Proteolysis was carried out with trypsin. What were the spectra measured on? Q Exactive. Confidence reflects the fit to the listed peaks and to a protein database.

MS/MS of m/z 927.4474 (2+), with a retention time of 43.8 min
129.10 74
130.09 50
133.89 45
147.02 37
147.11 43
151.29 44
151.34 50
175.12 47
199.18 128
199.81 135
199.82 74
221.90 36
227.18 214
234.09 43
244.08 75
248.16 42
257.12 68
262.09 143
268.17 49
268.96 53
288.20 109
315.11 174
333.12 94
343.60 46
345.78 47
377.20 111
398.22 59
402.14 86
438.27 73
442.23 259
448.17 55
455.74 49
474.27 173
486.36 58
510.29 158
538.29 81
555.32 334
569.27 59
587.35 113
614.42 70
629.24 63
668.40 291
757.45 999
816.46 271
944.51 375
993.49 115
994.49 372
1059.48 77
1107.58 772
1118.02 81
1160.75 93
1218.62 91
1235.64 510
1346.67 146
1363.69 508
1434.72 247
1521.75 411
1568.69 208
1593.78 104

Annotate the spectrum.
175.12 y1, 234.09 a2, 244.08 b2-H2O, 257.12 internal-QQ, 262.09 b2, 288.20 y2, 315.11 b3-H2O, 333.12 b3, 402.14 b4-H2O, 474.27 y4, 587.35 y5, 816.46 y7, 944.51 y8, 1107.58 y9, 1218.62 y10-NH3, 1235.64 y10, 1346.67 y11-NH3, 1363.69 y11, 1434.72 y12, 1521.75 y13

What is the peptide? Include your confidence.
C(+57.02)TASAQQYQTQLGELR (prob. 0.99)

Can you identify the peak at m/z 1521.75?
m/z 1521.75 is y13: the last 13 residues (SAQQYQTQLGELR), charge 1+.

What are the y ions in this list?
y1, y2, y4, y5, y7, y8, y9, y10, y11, y12 and y13.

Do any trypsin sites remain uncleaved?
It has none.